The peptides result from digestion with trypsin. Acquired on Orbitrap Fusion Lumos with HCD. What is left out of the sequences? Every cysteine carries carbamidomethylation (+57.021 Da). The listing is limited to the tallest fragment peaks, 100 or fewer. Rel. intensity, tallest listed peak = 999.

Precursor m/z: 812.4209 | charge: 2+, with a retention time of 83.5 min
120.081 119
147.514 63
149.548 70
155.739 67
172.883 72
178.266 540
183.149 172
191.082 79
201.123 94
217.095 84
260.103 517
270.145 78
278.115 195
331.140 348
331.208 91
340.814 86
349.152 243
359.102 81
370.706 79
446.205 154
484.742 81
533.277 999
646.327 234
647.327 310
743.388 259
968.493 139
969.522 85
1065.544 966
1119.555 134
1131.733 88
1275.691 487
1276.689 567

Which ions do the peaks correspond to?
m/z 533.277: y9++
m/z 1065.544: y9
m/z 1276.689: y11 isotope
m/z 260.103: b2-H2O
m/z 1275.691: y11
m/z 331.140: b3-H2O
m/z 743.388: y6
m/z 349.152: b3
m/z 646.327: y5
m/z 278.115: b2
m/z 446.205: b4
m/z 968.493: y8
m/z 120.081: imm. F
m/z 331.208: y3
m/z 484.742: y8++
m/z 191.082: b1

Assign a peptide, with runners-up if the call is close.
{"[Carbamyl]-FSAPLPPQPWEGVR": "90%"}

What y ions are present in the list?
y3, y5, y6, y8, y9 and y11.